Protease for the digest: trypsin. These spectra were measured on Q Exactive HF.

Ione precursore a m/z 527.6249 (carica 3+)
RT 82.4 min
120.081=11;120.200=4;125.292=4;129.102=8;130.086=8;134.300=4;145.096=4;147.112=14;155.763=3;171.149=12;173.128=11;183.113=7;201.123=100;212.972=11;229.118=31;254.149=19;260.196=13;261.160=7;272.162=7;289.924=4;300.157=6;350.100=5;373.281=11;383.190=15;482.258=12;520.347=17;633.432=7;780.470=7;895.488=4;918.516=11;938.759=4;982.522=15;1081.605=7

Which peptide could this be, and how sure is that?
DLATVVSDM[Oxidation]IFLLK
Confidence: 99%
Other contenders: none close

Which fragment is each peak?
120.081 (F immonium), 129.102 (y1-H2O), 130.086 (y1-NH3), 147.112 (y1), 201.123 (a2), 229.118 (b2), 260.196 (y2), 261.160 (internal IF), 272.162 (a3), 300.157 (b3), 350.100 (internal SDM[Oxidation]), 373.281 (y3), 383.190 (b4-H2O), 482.258 (b5-H2O), 520.347 (y4), 633.432 (y5), 780.470 (y6), 895.488 (y7), 982.522 (y8), 1081.605 (y9)